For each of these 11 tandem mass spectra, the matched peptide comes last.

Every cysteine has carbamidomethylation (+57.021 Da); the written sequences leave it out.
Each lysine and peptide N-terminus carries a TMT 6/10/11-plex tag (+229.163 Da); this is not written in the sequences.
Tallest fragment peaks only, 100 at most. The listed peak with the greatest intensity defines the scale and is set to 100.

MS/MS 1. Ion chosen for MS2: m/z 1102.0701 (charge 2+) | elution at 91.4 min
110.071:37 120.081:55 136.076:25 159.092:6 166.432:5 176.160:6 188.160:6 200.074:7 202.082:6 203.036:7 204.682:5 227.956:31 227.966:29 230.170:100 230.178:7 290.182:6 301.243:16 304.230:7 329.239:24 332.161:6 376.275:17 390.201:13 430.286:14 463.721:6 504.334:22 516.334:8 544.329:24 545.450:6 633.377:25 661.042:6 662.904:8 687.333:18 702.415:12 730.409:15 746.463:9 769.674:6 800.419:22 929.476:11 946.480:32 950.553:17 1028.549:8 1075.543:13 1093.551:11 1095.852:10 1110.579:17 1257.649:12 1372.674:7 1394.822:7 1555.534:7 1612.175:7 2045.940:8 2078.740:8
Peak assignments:
| m/z | ion |
|---|---|
| 120.081 | imm(F) |
| 159.092 | imm(W) |
| 230.170 | cleaved tag |
| 301.243 | a1 |
| 329.239 | b1 |
| 376.275 | y1 |
| 390.201 | internal-FLE |
| 430.286 | b2 |
| 504.334 | y2 |
| 516.334 | a3 |
| 544.329 | b3 |
| 633.377 | y3 |
| 702.415 | a4 |
| 730.409 | b4 |
| 746.463 | y4 |
| 946.480 | b6 |
| 950.553 | y6 |
| 1075.543 | b7-H2O |
| 1093.551 | b7 |
| 1110.579 | y7 |
| 1257.649 | y8 |
| 1372.674 | y9 |
Top hit: VTNWTDFCGFLEQK
Reliability: almost certain, 99%
Bond coverage: 12 of 13
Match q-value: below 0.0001
Observed mass: 2202.126 Da

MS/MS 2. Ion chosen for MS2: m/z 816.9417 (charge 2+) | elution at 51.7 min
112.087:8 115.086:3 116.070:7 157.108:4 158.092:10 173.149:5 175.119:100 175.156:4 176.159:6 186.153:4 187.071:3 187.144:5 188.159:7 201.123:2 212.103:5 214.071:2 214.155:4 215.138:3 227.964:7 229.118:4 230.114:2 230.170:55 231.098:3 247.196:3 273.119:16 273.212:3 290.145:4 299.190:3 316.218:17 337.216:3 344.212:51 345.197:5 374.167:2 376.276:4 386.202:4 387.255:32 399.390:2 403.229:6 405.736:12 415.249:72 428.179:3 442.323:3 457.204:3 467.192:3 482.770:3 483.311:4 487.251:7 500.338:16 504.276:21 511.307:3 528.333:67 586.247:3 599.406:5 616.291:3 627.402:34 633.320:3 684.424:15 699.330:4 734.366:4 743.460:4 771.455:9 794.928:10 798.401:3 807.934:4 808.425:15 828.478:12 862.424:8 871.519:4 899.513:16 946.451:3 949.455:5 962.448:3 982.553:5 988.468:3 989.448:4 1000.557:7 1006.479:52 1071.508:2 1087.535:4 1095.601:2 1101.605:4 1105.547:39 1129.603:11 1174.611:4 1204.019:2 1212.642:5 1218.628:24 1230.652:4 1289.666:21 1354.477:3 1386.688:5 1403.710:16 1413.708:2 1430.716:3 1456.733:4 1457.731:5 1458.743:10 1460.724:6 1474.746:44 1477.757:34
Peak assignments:
| m/z | ion |
|---|---|
| 112.087 | imm(R-NH3) |
| 157.108 | y1-H2O |
| 158.092 | y1-NH3 |
| 175.119 | y1 |
| 187.144 | internal-TL-CO |
| 201.123 | internal-LD-CO |
| 212.103 | internal-GAT-H2O |
| 215.138 | internal-TL |
| 229.118 | internal-LD |
| 230.114 | internal-GAT |
| 230.170 | cleaved tag |
| 231.098 | internal-TE |
| 273.119 | y2-NH3 |
| 290.145 | y2 |
| 316.218 | a1 |
| 344.212 | b1 |
| 386.202 | y3-NH3 |
| 387.255 | a2 |
| 403.229 | y3 |
| 415.249 | b2 |
| 487.251 | y4-NH3 |
| 500.338 | a3 |
| 504.276 | y4 |
| 511.307 | b3-NH3 |
| 528.333 | b3 |
| 599.406 | a4 |
| 616.291 | y5-NH3 |
| 627.402 | b4 |
| 633.320 | y5 |
| 684.424 | b5 |
| 734.366 | y6 |
| 743.460 | a6 |
| 771.455 | b6 |
| 807.934 | p-H2O²⁺ |
| 808.425 | p-NH3²⁺ |
| 828.478 | b7 |
| 862.424 | y8 |
| 871.519 | a8 |
| 899.513 | b8 |
| 949.455 | y9 |
| 982.553 | b9-H2O |
| 988.468 | y10-H2O |
| 989.448 | y10-NH3 |
| 1000.557 | b9 |
| 1006.479 | y10 |
| 1087.535 | y11-H2O |
| 1101.605 | a10 |
| 1105.547 | y11 |
| 1129.603 | b10 |
| 1212.642 | b11-H2O |
| 1218.628 | y12 |
| 1230.652 | b11 |
| 1289.666 | y13 |
Top hit: NALVGSGATETLDR
Reliability: almost certain, 99%
Bond coverage: 13 of 13
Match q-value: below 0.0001
From protein: TamA (pyd, Q94880)
Species: Drosophila melanogaster
Observed mass: 1631.869 Da

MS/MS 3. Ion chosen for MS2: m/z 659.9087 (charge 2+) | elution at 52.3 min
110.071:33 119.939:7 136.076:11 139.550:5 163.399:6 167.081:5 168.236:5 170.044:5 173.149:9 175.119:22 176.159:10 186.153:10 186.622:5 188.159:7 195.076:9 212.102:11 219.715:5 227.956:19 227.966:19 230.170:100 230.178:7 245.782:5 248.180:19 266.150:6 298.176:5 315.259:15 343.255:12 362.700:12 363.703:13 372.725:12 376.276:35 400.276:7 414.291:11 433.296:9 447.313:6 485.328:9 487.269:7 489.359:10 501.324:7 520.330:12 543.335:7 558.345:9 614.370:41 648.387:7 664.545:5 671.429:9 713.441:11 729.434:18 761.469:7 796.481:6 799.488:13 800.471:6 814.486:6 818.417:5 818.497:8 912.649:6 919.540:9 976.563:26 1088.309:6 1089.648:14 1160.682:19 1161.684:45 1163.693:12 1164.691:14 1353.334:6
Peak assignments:
| m/z | ion |
|---|---|
| 230.170 | cleaved tag |
| 315.259 | a1 |
| 343.255 | b1 |
| 372.725 | y5-NH3²⁺ |
| 376.276 | y1 |
| 400.276 | b2 |
| 433.296 | y2 |
| 501.324 | b3 |
| 520.330 | y3 |
| 558.345 | b4 |
| 648.387 | y4 |
| 671.429 | b5 |
| 761.469 | y5 |
| 799.488 | b6 |
| 818.497 | y6 |
| 919.540 | y7 |
| 976.563 | y8 |
Top hit: LGTGLQSGK
Reliability: almost certain, 99%
Bond coverage: 8 of 8
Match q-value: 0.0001
From protein: Ubiquitin carboxyl-terminal hydrolase (Usp5, Q9VZU7)
Species: Drosophila melanogaster
Observed mass: 1317.803 Da

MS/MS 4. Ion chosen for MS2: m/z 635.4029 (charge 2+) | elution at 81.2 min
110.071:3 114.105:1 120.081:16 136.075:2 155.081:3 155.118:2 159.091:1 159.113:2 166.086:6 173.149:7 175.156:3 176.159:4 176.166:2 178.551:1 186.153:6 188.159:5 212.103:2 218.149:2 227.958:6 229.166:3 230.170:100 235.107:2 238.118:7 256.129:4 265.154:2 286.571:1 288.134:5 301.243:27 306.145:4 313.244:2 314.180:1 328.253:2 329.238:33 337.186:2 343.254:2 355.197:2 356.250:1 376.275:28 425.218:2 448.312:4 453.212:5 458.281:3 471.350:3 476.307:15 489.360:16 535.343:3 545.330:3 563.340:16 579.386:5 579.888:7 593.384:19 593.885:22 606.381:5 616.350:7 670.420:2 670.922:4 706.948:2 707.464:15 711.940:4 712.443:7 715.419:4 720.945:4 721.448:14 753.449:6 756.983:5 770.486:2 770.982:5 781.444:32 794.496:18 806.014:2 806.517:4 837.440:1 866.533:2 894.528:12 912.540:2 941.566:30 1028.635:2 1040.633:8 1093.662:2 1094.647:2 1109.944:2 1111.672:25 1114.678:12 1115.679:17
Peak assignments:
| m/z | ion |
|---|---|
| 120.081 | imm(F) |
| 230.170 | cleaved tag |
| 288.134 | internal-FSA-H2O |
| 301.243 | a1 |
| 306.145 | internal-FSA |
| 329.238 | b1 |
| 376.275 | y1 |
| 448.312 | a2 |
| 453.212 | internal-FSAF |
| 471.350 | y2-H2O |
| 476.307 | b2 |
| 489.360 | y2 |
| 535.343 | a3 |
| 545.330 | b3-H2O |
| 563.340 | b3 |
| 707.464 | y4 |
| 753.449 | a5 |
| 781.444 | b5 |
| 794.496 | y5 |
| 866.533 | a6 |
| 894.528 | b6 |
| 941.566 | y6 |
Top hit: VFSAFIK
Reliability: highly likely, 95%
Bond coverage: 5 of 6
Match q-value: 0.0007
From protein: Actin-related protein 2/3 complex subunit (Arpc1, O97182)
Species: Drosophila melanogaster
Observed mass: 1268.791 Da

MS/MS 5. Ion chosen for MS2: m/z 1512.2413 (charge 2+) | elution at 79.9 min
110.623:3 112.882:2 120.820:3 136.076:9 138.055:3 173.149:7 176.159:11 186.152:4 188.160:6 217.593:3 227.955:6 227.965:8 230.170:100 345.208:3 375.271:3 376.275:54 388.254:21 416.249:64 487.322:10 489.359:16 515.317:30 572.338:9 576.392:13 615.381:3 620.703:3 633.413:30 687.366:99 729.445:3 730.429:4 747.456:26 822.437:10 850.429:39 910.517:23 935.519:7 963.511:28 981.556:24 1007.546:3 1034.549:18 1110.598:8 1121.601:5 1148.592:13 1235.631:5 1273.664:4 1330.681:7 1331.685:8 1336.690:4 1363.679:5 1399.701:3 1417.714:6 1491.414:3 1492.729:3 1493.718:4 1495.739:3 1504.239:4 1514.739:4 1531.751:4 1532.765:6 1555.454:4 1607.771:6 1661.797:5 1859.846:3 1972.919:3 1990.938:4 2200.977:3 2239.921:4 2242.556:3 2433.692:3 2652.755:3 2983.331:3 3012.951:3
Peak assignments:
| m/z | ion |
|---|---|
| 136.076 | imm(Y) |
| 230.170 | cleaved tag |
| 376.275 | y1 |
| 388.254 | a1 |
| 416.249 | b1 |
| 487.322 | a2 |
| 489.359 | y2 |
| 515.317 | b2 |
| 572.338 | b3 |
| 576.392 | y3 |
| 633.413 | y4 |
| 687.366 | b4 |
| 729.445 | y5-H2O |
| 730.429 | y5-NH3 |
| 747.456 | y5 |
| 822.437 | a5 |
| 850.429 | b5 |
| 910.517 | y6 |
| 935.519 | a6 |
| 963.511 | b6 |
| 981.556 | y7 |
| 1034.549 | b7 |
| 1110.598 | y8 |
| 1148.592 | b8 |
| 1235.631 | b9 |
| 1273.664 | y9 |
| 1330.681 | y10 |
| 1331.685 | y10 isotope |
| 1363.679 | b10 |
| 1399.701 | y11-H2O |
| 1417.714 | y11 |
| 1492.729 | b11 |
| 1514.739 | y12-NH3 |
| 1531.751 | y12 |
| 1532.765 | y12 isotope |
| 1972.919 | y16-NH3 |
Top hit: WVGDYLANSQENSGYEAYNGSIK
Reliability: almost certain, 99%
Bond coverage: 22 of 22
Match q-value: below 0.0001
From protein: Unconventional myosin ID (Myo31DF, Q23978)
Species: Drosophila melanogaster
Observed mass: 3022.468 Da

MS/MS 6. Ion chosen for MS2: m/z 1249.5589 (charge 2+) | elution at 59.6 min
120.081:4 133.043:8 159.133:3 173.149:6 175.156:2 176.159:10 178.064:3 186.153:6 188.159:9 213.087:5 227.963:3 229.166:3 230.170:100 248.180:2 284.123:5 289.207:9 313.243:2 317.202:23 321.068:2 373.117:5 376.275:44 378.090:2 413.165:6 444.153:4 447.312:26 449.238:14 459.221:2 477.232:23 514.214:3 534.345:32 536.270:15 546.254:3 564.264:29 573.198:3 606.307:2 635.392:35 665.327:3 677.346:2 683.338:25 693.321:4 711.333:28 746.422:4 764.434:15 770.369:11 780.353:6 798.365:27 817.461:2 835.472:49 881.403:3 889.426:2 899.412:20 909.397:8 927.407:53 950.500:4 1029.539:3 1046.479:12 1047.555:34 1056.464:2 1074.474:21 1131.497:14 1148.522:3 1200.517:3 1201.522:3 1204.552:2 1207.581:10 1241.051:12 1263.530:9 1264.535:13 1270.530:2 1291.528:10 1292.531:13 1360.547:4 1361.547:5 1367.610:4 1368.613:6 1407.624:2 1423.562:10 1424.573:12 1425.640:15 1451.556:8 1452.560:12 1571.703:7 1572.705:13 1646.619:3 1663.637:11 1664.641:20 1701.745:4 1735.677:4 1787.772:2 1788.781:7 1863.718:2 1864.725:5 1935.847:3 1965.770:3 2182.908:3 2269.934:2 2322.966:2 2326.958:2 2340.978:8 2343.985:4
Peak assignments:
| m/z | ion |
|---|---|
| 120.081 | imm(F) |
| 133.043 | imm(C(cam)) |
| 213.087 | internal-PD |
| 230.170 | cleaved tag |
| 284.123 | internal-PDA |
| 289.207 | a1 |
| 317.202 | b1 |
| 321.068 | internal-CC |
| 373.117 | internal-CPD |
| 376.275 | y1 |
| 378.090 | internal-GCC |
| 413.165 | internal-PDAE |
| 444.153 | internal-CPDA |
| 447.312 | y2 |
| 449.238 | a2 |
| 459.221 | b2-H2O |
| 477.232 | b2 |
| 514.214 | internal-PDAET |
| 534.345 | y3 |
| 536.270 | a3 |
| 546.254 | b3-H2O |
| 564.264 | b3 |
| 635.392 | y4 |
| 683.338 | a4 |
| 693.321 | b4-H2O |
| 711.333 | b4 |
| 746.422 | y5-H2O |
| 764.434 | y5 |
| 770.369 | a5 |
| 780.353 | b5-H2O |
| 798.365 | b5 |
| 817.461 | y6-H2O |
| 835.472 | y6 |
| 899.412 | a6 |
| 909.397 | b6-H2O |
| 927.407 | b6 |
| 950.500 | y7 |
| 1029.539 | y8-H2O |
| 1046.479 | a7 |
| 1047.555 | y8 |
| 1056.464 | b7-H2O |
| 1074.474 | b7 |
| 1131.497 | b8 |
| 1207.581 | y9 |
| 1241.051 | p-NH3²⁺ |
| 1263.530 | a9 |
| 1264.535 | a9 isotope |
| 1291.528 | b9 |
| 1292.531 | b9 isotope |
| 1367.610 | y10 |
| 1368.613 | y10 isotope |
| 1423.562 | a10 |
| 1424.573 | a10 isotope |
| 1451.556 | b10 |
| 1452.560 | b10 isotope |
| 1571.703 | y12 |
| 1572.705 | y12 isotope |
| 1663.637 | b12 |
| 1664.641 | b12 isotope |
| 1787.772 | y14 |
| 1863.718 | b14 |
| 1864.725 | b14 isotope |
Top hit: SCSFSEFGCCPDAETSAK
Reliability: almost certain, 99%
Bond coverage: 17 of 17
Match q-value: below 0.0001
From protein: Papilin (Ppn, Q868Z9)
Species: Drosophila melanogaster
Observed mass: 2497.103 Da

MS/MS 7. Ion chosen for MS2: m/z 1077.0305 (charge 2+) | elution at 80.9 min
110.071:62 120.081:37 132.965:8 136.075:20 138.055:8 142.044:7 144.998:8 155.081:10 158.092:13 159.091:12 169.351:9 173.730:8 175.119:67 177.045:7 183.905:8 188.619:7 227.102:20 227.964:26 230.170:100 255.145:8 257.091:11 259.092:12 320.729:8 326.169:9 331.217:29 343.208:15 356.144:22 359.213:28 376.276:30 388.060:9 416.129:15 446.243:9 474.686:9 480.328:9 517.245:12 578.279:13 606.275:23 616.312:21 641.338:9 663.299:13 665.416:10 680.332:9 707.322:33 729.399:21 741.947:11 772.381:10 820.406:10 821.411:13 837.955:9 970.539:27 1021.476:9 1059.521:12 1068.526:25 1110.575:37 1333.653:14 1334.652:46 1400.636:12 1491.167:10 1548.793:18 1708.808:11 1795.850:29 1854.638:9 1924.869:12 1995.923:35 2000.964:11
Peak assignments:
| m/z | ion |
|---|---|
| 120.081 | imm(F) |
| 136.075 | imm(Y) |
| 158.092 | y1-NH3 |
| 175.119 | y1 |
| 230.170 | cleaved tag |
| 331.217 | a1 |
| 359.213 | b1 |
| 446.243 | b2 |
| 578.279 | a3 |
| 606.275 | b3 |
| 641.338 | y5 |
| 707.322 | b4 |
| 820.406 | b5 |
| 1021.476 | b8 |
| 1333.653 | y13 |
Top hit: ESCTIGGSGSSFIYGFVR
Reliability: highly likely, 90%
Bond coverage: 8 of 17
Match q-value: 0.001
From protein: Proteasome subunit beta (Prosbeta1, Q95SA6)
Species: Drosophila melanogaster
Observed mass: 2152.046 Da

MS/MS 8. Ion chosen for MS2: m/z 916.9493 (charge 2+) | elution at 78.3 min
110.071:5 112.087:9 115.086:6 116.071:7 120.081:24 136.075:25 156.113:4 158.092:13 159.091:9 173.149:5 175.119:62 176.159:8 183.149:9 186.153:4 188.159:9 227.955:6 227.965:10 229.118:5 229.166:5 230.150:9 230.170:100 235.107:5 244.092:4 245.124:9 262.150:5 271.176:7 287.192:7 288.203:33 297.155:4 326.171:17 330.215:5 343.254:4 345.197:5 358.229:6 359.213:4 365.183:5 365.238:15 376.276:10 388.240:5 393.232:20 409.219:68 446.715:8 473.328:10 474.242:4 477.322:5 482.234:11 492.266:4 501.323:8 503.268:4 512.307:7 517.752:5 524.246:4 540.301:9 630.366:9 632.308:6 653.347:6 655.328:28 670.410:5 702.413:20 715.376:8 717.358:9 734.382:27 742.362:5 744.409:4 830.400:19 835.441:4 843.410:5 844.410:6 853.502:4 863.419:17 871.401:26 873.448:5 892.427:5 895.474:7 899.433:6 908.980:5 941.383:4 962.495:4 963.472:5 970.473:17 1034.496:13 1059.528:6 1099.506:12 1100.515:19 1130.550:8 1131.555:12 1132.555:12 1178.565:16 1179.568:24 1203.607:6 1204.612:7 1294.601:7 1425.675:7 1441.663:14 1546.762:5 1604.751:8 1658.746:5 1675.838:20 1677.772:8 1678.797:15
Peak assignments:
| m/z | ion |
|---|---|
| 112.087 | imm(R-NH3) |
| 120.081 | imm(F) |
| 136.075 | imm(Y) |
| 158.092 | y1-NH3 |
| 175.119 | y1 |
| 230.170 | cleaved tag |
| 245.124 | y2-NH3 |
| 262.150 | y2 |
| 326.171 | internal-VEP |
| 365.238 | a1 |
| 393.232 | b1 |
| 409.219 | y3 |
| 512.307 | a2 |
| 524.246 | y4 |
| 540.301 | b2 |
| 655.328 | b3 |
| 717.358 | y6-NH3 |
| 734.382 | y6 |
| 742.362 | b4 |
| 843.410 | a5 |
| 863.419 | y7 |
| 871.401 | b5 |
| 962.495 | y8 |
| 970.473 | b6 |
| 1099.506 | b7 |
| 1178.565 | y10 |
Top hit: YFDSEVEPLDFSR
Reliability: almost certain, 99%
Bond coverage: 11 of 12
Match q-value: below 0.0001
From protein: LP08647p (Spn43Aa, Q8MQZ7)
Species: Drosophila melanogaster
Observed mass: 1831.884 Da

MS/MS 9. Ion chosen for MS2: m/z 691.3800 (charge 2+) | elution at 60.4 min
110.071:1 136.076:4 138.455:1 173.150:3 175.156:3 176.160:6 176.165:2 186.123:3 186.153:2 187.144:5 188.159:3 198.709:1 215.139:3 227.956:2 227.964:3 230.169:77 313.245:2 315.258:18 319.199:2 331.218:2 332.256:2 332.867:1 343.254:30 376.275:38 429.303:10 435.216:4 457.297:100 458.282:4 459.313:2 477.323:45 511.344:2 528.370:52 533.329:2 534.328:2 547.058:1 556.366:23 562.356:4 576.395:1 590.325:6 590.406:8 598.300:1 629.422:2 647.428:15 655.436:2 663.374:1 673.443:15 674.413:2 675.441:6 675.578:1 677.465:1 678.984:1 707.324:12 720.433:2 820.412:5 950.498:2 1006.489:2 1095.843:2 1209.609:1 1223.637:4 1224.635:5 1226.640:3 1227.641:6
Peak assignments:
| m/z | ion |
|---|---|
| 230.169 | cleaved tag |
| 331.218 | b1 |
| 376.275 | y1 |
| 562.356 | y2 |
| 675.441 | y3 |
| 707.324 | b4 |
| 820.412 | b5 |
| 950.498 | y5 |
| 1006.489 | b6 |
Top hit: TTCDLWK
Reliability: highly likely, 90%
Bond coverage: 5 of 6
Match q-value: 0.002
From protein: AT01533p (Tmem214, Q9VKM7)
Species: Drosophila melanogaster
Observed mass: 1380.745 Da

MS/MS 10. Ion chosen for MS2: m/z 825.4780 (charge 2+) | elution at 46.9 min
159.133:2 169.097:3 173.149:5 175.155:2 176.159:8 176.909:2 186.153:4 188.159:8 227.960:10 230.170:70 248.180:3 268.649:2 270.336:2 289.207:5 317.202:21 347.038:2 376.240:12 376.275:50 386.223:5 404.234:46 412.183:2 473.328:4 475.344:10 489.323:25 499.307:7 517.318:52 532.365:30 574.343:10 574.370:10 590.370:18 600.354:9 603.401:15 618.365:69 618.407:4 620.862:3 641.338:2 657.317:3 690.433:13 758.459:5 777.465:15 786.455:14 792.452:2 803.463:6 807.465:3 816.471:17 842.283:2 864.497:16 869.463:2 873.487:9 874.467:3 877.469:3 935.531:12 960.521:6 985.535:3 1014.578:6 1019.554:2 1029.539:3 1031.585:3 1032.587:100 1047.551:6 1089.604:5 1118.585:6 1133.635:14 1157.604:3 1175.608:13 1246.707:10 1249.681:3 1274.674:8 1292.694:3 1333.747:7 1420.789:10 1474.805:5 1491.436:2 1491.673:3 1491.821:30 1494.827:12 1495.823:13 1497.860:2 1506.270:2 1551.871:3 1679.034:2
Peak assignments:
| m/z | ion |
|---|---|
| 169.097 | internal-PA |
| 230.170 | cleaved tag |
| 289.207 | a1 |
| 317.202 | b1 |
| 376.240 | a2 |
| 376.275 | y1 |
| 386.223 | b2-H2O |
| 404.234 | b2 |
| 475.344 | y2 |
| 489.323 | a3 |
| 499.307 | b3-H2O |
| 517.318 | b3 |
| 532.365 | y3 |
| 590.370 | a4 |
| 600.354 | b4-H2O |
| 603.401 | y4 |
| 618.365 | b4 |
| 690.433 | y5 |
| 758.459 | a6 |
| 777.465 | y6 |
| 786.455 | b6 |
| 816.471 | p-H2O²⁺ |
| 864.497 | y7 |
| 873.487 | b7 |
| 935.531 | y8 |
| 960.521 | b8 |
| 1014.578 | y9-H2O |
| 1019.554 | a9 |
| 1029.539 | b9-H2O |
| 1032.587 | y9 |
| 1047.551 | b9 |
| 1118.585 | b10 |
| 1133.635 | y10 |
| 1157.604 | b11-H2O |
| 1175.608 | b11 |
| 1274.674 | b12 |
| 1333.747 | y12 |
Top hit: SSLTPASSSAGVK
Reliability: almost certain, 99%
Bond coverage: 12 of 12
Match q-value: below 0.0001
Observed mass: 1648.941 Da

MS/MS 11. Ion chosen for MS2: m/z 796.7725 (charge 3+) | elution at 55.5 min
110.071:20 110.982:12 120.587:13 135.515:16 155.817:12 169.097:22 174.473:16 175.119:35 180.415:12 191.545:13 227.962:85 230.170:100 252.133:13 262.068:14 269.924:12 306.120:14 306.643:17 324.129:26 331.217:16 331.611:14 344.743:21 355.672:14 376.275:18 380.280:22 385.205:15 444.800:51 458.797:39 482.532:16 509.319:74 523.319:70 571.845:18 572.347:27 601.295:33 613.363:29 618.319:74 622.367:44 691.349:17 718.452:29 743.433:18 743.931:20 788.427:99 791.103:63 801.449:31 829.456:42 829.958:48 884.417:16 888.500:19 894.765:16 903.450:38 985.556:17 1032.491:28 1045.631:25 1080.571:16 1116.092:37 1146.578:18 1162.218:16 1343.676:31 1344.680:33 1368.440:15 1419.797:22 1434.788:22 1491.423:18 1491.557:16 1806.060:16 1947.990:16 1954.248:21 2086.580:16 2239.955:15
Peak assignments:
| m/z | ion |
|---|---|
| 175.119 | y1 |
| 230.170 | cleaved tag |
| 252.133 | y5-H2O²⁺ |
| 331.217 | b1 |
| 344.743 | b2²⁺ |
| 458.797 | b4²⁺ |
| 523.319 | b5²⁺ |
| 571.845 | b6²⁺ |
| 601.295 | y6-NH3 |
| 613.363 | b7-H2O²⁺ |
| 618.319 | y6 |
| 622.367 | b7²⁺ |
| 743.433 | b9²⁺ |
| 743.931 | b9²⁺ isotope |
| 788.427 | y8 |
| 791.103 | p-NH3³⁺ |
| 829.456 | b11²⁺ |
| 829.958 | b11²⁺ isotope |
| 903.450 | y9 |
| 1032.491 | y10 |
| 1045.631 | b5 |
| 1343.676 | y13 |
| 1344.680 | y13 isotope |
Top hit: TKVEEPTLEDGLPATSSR
Reliability: almost certain, 99%
Bond coverage: 12 of 17
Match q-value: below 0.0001
From protein: Guanylate kinase-associated protein mars (mars, Q7K3L1)
Species: Drosophila melanogaster
Observed mass: 2387.296 Da

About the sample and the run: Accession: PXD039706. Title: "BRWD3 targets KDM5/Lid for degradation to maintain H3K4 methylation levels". Species: Drosophila melanogaster. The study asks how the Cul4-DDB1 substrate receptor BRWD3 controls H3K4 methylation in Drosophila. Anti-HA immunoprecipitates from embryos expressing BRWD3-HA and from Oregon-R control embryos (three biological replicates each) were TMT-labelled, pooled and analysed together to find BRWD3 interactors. Sample conditions: material: embryos; time: 18-24 h after egg laying; extract: anti-HA immunoprecipitation; mixed conditions: BRWD3-HA IP and Oregon-R control IP, 3 replicates each. Cleaved with trypsin. The spectra come from Orbitrap Fusion, and fragmentation was by HCD.